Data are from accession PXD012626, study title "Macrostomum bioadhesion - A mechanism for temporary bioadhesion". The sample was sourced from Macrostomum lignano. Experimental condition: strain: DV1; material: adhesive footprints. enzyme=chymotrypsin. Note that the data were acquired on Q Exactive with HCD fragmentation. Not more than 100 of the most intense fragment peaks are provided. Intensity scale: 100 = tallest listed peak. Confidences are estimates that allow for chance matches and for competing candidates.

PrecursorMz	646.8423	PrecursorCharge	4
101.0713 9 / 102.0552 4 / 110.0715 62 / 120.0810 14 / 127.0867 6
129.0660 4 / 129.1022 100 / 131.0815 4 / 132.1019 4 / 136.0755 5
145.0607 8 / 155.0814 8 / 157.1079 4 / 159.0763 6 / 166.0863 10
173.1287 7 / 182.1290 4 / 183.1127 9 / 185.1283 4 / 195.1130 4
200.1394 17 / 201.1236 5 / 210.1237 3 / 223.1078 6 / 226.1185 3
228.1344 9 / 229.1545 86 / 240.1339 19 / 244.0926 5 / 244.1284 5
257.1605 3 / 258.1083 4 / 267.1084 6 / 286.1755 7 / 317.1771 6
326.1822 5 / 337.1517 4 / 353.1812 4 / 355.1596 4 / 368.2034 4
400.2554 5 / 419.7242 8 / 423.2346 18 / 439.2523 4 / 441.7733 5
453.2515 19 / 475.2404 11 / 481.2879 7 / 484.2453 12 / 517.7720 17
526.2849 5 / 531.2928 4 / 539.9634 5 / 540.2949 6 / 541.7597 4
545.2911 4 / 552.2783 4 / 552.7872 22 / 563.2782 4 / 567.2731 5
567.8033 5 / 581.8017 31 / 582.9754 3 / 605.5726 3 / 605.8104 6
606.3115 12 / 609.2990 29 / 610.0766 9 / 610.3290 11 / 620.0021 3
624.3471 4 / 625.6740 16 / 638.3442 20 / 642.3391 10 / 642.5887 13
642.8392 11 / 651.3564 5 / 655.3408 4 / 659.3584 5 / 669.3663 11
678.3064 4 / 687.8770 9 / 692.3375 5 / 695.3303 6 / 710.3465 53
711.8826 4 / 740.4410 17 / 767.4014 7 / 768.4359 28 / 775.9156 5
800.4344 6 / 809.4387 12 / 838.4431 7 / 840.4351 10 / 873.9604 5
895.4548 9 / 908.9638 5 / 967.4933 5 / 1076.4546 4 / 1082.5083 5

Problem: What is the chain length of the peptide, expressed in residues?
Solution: 23 amino acid residues.

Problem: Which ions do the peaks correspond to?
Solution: 166.0863 [y1] | 423.2346 [y3] | 552.2783 [y4] | 609.2990 [y5] | 710.3465 [y6] | 838.4431 [y7] | 419.7242 [y7^2+] | 967.4933 [y8] | 484.2453 [y8^2+] | 1082.5083 [y9] | 541.7597 [y9^2+] | 605.8104 [y10^2+] | 655.3408 [y11^2+] | 711.8826 [y12^2+] | 775.9156 [y13^2+] | 840.4351 [y14^2+] | 908.9638 [y15^2+] | 606.3115 [y15^3+] | 368.2034 [b4] | 481.2879 [b5] | 669.3663 [b7] | 768.4359 [b8] | 453.2515 [b9^2+] | 517.7720 [b10^2+] | 581.8017 [b11^2+] | 638.3442 [b12^2+] | 687.8770 [b13^2+] | 809.4387 [b15^2+] | 539.9634 [b15^3+] | 873.9604 [b16^2+] | 582.9754 [b16^3+] | 625.6740 [b17^3+] | 659.3584 [b18^3+] | 692.3375 [y6-H2O] | 475.2404 [y8-H2O^2+] | 767.4014 [y13-NH3^2+] | 651.3564 [b7-H2O] | 326.1822 [b7-H2O^2+] | 800.4344 [b15-H2O^2+] | 740.4410 [a8] | 642.3391 [precursor-H2O^4+] | 642.5887 [precursor-NH3^4+] | 127.0867 [internal GP-CO] | 131.0815 [internal TG-CO] | 155.0814 [internal GP] | 159.0763 [internal TG] | 244.1284 [internal KD] | 258.1083 [internal EQ] | 267.1084 [internal HE] | 101.0713 [immonium Q] | 102.0552 [immonium E] | 110.0715 [immonium H] | 120.0810 [immonium F] | 540.2949 [b15^3+ isotope] | 642.8392 [precursor-NH3^4+ isotope]

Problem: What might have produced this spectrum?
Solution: RGPGITSVHEQLVKDEKTGETRF
Conf.: firm

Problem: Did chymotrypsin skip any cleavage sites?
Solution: 1, located after L12.

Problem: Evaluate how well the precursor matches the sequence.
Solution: By calculation the m/z is 646.8424, which means an error of -0.2 ppm.